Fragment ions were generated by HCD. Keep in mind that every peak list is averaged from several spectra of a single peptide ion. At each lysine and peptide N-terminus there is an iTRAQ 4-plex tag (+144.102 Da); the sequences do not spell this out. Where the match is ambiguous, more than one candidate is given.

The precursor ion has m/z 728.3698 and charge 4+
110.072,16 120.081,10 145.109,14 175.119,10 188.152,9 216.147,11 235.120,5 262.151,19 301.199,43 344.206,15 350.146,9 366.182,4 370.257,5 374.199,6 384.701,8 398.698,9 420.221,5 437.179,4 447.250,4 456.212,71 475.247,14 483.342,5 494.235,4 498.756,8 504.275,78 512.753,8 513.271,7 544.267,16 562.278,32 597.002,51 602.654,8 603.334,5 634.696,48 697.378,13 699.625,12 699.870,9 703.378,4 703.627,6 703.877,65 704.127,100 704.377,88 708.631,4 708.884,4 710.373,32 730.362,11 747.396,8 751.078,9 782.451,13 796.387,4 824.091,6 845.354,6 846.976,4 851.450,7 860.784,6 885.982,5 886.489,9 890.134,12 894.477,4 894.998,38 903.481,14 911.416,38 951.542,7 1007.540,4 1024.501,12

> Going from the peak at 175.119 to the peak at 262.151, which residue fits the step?
The gap amounts to 87.032; the matching residue is serine (S) at residue mass 87.032.

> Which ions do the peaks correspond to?
H immonium (110.072) | F immonium (120.081) | tag ion (145.109) | y1 (175.119) | a1 (188.152) | b1 (216.147) | internal-PH (235.120) | y2 (262.151) | b2 (344.206) | internal-PHD (350.146) | internal-HDI (366.182) | internal-PK (370.257) | y6-H3PO4++ (374.199) | b6++ (398.698) | internal-SPHD (437.179) | a3 (447.250) | b7++ (456.212) | b3 (475.247) | internal-IPK (483.342) | y4-H3PO4 (494.235) | y8-H3PO4++ (504.275) | b8++ (512.753) | b4-H2O (544.267) | b4 (562.278) | b14+++ (602.654) | b10++ (697.378) | p-H3PO4++++ (703.877) | p-H3PO4++++ isotope (704.127) | p-H3PO4++++ 2nd isotope (704.377) | y12-H3PO4++ (710.373) | y6-H3PO4 (747.396) | internal-PKPVTD (782.451) | b6 (796.387) | b14-H2O++ (894.477) | b14++ (903.481) | b7 (911.416) | y15-H3PO4++ (951.542) | y8-H3PO4 (1007.540) | b8 (1024.501)

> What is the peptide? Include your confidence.
AQMSPHDIPKPVTDFLPRYS[Phospho]SR
Probability correct: 0.95
Next best: AQMSPHDIPKPVTDFLPRYSS[Phospho]R, 0.05
Same sequence; the site is what is uncertain.

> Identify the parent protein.
Leucine-rich repeat-containing protein 25 (Lrrc25, Q8K1T1), residues 208 to 229.

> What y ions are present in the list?
y1 and y2.